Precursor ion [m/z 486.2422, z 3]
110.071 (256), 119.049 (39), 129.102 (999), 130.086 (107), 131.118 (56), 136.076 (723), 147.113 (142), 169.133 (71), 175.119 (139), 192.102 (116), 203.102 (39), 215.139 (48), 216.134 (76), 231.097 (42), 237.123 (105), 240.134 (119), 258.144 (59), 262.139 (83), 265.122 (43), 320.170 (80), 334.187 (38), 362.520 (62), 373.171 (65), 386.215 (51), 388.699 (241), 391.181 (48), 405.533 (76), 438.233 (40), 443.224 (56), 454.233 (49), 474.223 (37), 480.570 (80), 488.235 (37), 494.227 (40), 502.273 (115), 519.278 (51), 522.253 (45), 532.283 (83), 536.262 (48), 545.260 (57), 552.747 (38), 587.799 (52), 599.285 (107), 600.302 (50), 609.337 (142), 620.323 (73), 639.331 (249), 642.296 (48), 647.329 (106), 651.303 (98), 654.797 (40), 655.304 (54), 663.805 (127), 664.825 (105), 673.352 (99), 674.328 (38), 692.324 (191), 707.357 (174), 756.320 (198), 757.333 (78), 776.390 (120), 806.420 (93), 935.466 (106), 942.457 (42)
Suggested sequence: YTEKEVSTKEDK - firm, 99%
Formula: C62H101N15O25
Monoisotopic mass: 1455.7093 Da
Precursor mass error: -3.1 ppm
From protein: Terminal uridylyltransferase 7 (Tut7, Q5BLK4)
Location: 1394-1405
Species: Mus musculus
Peaks accounted for: {"129.102": "y1-H2O", "136.076": "Y immonium", "707.357": "y6", "147.113": "y1", "130.086": "y1-NH3", "647.329": "y11²⁺", "935.466": "y8", "237.123": "a2", "651.303": "b5", "806.420": "y7", "532.283": "y9²⁺", "262.139": "y2", "480.570": "prec-NH3³⁺", "620.323": "y5", "373.171": "y3-H2O", "587.799": "y10-H2O²⁺", "519.278": "y4", "391.181": "y3", "522.253": "b4", "265.122": "b2", "488.235": "int TEKE"}

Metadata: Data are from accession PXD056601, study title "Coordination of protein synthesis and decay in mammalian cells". Species sampled: Mus musculus. The study asks how changes in global protein synthesis rates alter protein degradation and dilution rates in mammalian cells. It combines live-cell imaging and modelling with label-free proteomics of mouse fibroblasts (NIH/3T3) and mouse embryonic stem cells (CGR8) treated with cycloheximide or DMSO vehicle. Enzymatic digestion was performed using trypsin. Spectra were recorded on Orbitrap Exploris 480 using HCD fragmentation.